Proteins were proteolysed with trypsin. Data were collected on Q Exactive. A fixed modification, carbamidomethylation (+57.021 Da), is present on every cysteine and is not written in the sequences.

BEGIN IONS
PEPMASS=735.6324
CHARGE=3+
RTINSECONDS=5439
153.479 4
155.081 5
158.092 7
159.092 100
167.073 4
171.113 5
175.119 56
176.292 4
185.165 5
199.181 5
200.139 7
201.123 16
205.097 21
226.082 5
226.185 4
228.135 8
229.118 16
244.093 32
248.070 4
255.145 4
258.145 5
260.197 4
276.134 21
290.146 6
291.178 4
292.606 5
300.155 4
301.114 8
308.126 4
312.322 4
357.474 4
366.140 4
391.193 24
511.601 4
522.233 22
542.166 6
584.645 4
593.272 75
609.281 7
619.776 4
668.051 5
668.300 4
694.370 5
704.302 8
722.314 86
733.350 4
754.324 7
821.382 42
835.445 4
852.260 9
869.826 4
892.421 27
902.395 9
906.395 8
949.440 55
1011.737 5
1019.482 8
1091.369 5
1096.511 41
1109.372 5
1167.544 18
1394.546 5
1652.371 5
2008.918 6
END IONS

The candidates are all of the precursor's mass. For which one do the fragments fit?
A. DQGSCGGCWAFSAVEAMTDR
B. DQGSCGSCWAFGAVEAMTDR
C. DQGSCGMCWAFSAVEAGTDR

Selected: B, DQGSCGSCWAFGAVEAMTDR.

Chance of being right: 99%
Peak assignments: y1 = 175.119; y2 = 290.146; y3 = 391.193; y4 = 522.233; y5 = 593.272; y6 = 722.314; y7 = 821.382; y8 = 892.421; y9 = 949.440; y10 = 1096.511; y11 = 1167.544; b2 = 244.093; b3 = 301.114; b8 = 852.260; b10 = 1109.372; y1-17 = 158.092; y6-18 = 704.302; b2-18 = 226.082; b10-18 = 1091.369; int(AV) = 171.113; int(VE-28) = 201.123; int(FG) = 205.097; int(GAV) = 228.135; int(VE) = 229.118; int(SC) = 248.070; int(AFG) = 276.134; int(AVE) = 300.155; imm W = 159.092